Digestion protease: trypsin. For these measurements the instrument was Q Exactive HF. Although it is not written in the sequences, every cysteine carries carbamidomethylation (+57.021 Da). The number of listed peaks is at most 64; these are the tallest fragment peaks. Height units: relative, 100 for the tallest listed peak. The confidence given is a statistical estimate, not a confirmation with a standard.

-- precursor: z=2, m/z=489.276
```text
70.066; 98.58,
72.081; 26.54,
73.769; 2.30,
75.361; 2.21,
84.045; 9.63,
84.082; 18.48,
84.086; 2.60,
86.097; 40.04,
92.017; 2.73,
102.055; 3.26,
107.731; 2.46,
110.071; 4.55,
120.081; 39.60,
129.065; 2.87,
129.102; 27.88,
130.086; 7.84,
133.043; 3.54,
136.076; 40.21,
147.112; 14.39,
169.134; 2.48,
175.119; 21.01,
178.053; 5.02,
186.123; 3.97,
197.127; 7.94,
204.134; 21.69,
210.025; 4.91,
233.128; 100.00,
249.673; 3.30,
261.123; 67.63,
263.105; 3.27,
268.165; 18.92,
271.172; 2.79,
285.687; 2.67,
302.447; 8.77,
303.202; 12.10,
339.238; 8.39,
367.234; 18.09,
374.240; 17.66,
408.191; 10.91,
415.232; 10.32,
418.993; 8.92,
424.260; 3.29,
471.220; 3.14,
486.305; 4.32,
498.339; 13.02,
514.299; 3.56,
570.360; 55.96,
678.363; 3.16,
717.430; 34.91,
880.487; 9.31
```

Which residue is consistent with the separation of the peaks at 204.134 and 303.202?
Gap: 99.068 | Match: valine (V) | Residue mass: 99.068

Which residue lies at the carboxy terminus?
K, that is, lysine.

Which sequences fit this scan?
* PYFPVAVGK (very high, 99%)

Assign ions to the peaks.
immonium P = 70.066, immonium V = 72.081, immonium K-NH3 = 84.082, immonium F = 120.081, y1-H2O = 129.102, y1-NH3 = 130.086, immonium Y = 136.076, y1 = 147.112, internal PV-CO = 169.134, y2-H2O = 186.123, internal PV = 197.127, y2 = 204.134, a2 = 233.128, b2 = 261.123, internal PVA = 268.165, y6(2+) = 285.687, y3 = 303.202, internal PVAV = 367.234, y4 = 374.240, b3 = 408.191, internal FPVA = 415.232, y6 = 570.360, y7 = 717.430, y8 = 880.487